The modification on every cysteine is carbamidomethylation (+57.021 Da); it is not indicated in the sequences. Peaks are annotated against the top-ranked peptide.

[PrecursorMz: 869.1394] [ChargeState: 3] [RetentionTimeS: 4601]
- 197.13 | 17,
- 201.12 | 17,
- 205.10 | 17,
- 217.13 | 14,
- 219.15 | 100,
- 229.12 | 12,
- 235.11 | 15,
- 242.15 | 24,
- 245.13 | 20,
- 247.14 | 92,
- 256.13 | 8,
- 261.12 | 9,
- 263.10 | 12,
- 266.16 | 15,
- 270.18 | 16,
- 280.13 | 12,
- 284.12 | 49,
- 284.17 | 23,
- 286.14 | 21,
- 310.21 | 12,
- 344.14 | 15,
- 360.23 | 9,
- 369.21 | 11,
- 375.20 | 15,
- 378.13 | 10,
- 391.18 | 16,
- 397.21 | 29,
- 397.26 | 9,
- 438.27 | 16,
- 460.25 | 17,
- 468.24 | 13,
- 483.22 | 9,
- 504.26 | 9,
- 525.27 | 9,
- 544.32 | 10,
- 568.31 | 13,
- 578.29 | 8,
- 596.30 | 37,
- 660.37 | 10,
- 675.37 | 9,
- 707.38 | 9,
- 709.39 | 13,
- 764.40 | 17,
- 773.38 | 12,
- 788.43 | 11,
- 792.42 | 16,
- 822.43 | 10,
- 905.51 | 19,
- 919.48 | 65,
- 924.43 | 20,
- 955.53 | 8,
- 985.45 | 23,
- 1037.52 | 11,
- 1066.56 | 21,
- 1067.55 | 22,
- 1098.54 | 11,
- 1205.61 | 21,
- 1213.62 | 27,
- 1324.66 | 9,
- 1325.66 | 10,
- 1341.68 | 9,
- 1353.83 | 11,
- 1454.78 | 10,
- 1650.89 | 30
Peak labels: a2 219.15, internal LAG 242.15, b2 247.14, y2-H2O 266.16, internal PGE 284.12, y2 284.17, internal VLP 310.21, b3 360.23, internal LPGE 397.21, y3 397.26, internal PVLQ 438.27, y7(2+) 460.25, internal PGELA 468.24, y8-NH3(2+) 525.27, y4 544.32, y5 675.37, internal PFMFLH 773.38, y6 822.43, y7 919.48, b10 955.53, y8 1066.56, y8+i 1067.55, y9 1213.62, y10-NH3 1324.66, y10-NH3+i 1325.66, y10 1341.68, y13 1650.89
Sequence: FVLPGELAGAPVLQFFPFMFLHK, 0.99
Modifications: none | Calculated monoisotopic mass: 2604.3967 Da | Intensity explained: 55% | From protein: ATPase (VSAL_II0484, B6ERA7) | Taxon: Aliivibrio salmonicida | Precursor neutral mass: 2604.396 Da | Residues the ladder does not order: F1-V2, P4-A10, P11-L13, H22-K23

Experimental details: The sample is from Aliivibrio salmonicida LFI1238. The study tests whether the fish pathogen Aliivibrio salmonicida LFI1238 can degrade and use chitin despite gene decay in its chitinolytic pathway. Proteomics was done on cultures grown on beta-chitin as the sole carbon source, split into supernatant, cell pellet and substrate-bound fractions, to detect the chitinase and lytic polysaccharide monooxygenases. Cultures in minimal medium with 1% beta-chitin harvested at mid-exponential phase; supernatant, pellet and chitin-bound fractions; BugBuster lysis, TCA precipitation, short SDS-gel cleanup, in-gel trypsin digestion, C18 ZipTip; label-free LC-MS/MS on Q Exactive. The sample: strain: LFI1238; medium: minimal medium with 1% beta-chitin as sole carbon source; time: mid-exponential phase. The protease used was trypsin. For these measurements the instrument was Q Exactive and fragmentation was done by HCD.